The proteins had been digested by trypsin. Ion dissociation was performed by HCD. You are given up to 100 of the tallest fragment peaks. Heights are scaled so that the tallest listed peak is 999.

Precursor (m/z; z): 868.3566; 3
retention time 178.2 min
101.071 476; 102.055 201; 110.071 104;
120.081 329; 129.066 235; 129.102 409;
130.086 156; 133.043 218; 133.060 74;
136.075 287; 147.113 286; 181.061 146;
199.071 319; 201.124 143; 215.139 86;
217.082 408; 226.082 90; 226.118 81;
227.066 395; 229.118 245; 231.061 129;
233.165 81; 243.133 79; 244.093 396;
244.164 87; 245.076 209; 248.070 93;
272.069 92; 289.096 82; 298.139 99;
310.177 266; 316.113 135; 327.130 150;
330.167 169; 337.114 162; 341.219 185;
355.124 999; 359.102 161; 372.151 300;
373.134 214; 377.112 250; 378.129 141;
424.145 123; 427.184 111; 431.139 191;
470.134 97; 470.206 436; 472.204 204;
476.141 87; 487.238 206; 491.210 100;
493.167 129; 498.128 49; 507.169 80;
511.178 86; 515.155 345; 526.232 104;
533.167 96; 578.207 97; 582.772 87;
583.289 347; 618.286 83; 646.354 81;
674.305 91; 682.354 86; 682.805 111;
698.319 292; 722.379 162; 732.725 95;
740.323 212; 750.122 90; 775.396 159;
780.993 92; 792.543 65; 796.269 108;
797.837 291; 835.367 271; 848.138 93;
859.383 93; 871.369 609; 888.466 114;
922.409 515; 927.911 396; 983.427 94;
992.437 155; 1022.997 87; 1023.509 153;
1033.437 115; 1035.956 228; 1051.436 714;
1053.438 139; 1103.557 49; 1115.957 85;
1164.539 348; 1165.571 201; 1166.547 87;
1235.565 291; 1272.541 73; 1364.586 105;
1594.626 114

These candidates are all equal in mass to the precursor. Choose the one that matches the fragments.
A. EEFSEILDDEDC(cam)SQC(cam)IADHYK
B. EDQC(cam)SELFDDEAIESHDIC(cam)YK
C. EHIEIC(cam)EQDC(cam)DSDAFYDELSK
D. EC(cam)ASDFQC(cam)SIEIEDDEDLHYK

Chosen: B (EDQC(cam)SELFDDEAIESHDIC(cam)YK).

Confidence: 0.99
Fragment assignments:
147.113: y1 +K
310.177: y2 +Y
470.206: y3 +C(cam)
583.289: y4 +I
698.319: y5 +D
835.367: y6 +H
922.409: y7 +S
1051.436: y8 +E
526.232: y8++
1164.539: y9 +I
582.772: y9++
1235.565: y10 +A
618.286: y10++
682.805: y11++ +E
740.323: y12++ +D
797.837: y13++ +D
871.369: y14++ +F
927.911: y15++ +L
992.437: y16++ +E
1035.956: y17++ +S
1115.957: y18++ +C(cam)
245.076: b2 +ED
373.134: b3 +Q
533.167: b4 +C(cam)
129.102: y1-H2O
130.086: y1-NH3
1033.437: y8-H2O
674.305: y11-NH3++
983.427: y16-H2O++
227.066: b2-H2O
355.124: b3-H2O
515.155: b4-H2O
102.055: a1
217.082: a2
201.124: int. DI-CO
215.139: int. EL-CO
229.118: int. DI
231.061: int. DD
243.133: int. EL
244.093: int. DQ
248.070: int. C(cam)S
289.096: int. QC(cam)
316.113: int. DEA
330.167: int. SEL
359.102: int. C(cam)SE-H2O
377.112: int. C(cam)SE
378.129: int. FDD
431.139: int. DDEA
491.210: int. LFDD
507.169: int. FDDE
101.071: imm(Q)
110.071: imm(H)
120.081: imm(F)
133.043: imm(C(cam))
136.075: imm(Y)